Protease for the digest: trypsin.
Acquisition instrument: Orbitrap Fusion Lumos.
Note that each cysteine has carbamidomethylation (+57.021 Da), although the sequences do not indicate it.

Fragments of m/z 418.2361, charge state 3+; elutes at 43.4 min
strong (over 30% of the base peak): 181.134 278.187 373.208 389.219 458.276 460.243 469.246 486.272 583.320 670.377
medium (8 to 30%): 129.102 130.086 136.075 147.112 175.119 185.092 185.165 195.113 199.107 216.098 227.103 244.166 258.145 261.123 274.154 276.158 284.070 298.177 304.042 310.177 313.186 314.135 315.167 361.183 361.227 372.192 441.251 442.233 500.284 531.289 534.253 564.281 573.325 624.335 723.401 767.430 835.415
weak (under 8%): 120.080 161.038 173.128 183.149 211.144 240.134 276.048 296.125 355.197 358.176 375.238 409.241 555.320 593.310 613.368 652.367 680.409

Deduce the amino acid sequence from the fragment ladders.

A neutral mass of 1251.686 Da follows from the precursor at m/z 418.2361 with charge 3+.

From the C-terminus, the y series, with water plus one proton (19.018) as its origin:
y1 147.112: +128.094 = K
y2 276.158: +129.046 = E
y3 373.208: +97.050 = P
y4 460.243: +87.035 = S
y5 573.325: +113.082 = L/I
y6 670.377: +97.052 = P
y7 767.430: +97.053 = P
Last y ion to whole peptide (MH+): 485.26 = a stretch of undetermined residues

The b ions, taken from the N-terminus, build up from a proton (1.007):
b? 389.219: +388.212 = a stretch of undetermined residues
b? 486.272: +97.053 = P
b? 583.320: +97.048 = P

What the steps support is {388.212}PPPLSPEK; they leave the rest open. Read L as L or I.

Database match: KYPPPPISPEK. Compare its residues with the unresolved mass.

- KYP: calculated 388.211, observed 388.212
Its calculated mass is 1251.686 Da, and the precursor gives 1251.686.

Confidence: confident, 99%
Fragment assignments:
129.102	y1-H2O
130.086	y1-NH3
136.075	imm(Y)
147.112	y1
183.149	int(PI-CO)
185.092	int(SP)
195.113	b3++
199.107	int(PE-CO)
211.144	int(PI)
227.103	int(PE)
258.145	y2-H2O
261.123	int(YP)
274.154	b2-H2O
276.158	y2
296.125	int(SPE-H2O)
298.177	int(PIS)
314.135	int(SPE)
355.197	y3-H2O
358.176	int(YPP)
361.227	a3
372.192	b3-NH3
373.208	y3
389.219	b3
442.233	y4-H2O
458.276	a4
460.243	y4
469.246	b4-NH3
486.272	b4
573.325	y5
583.320	b5
652.367	y6-H2O
670.377	y6
767.430	y7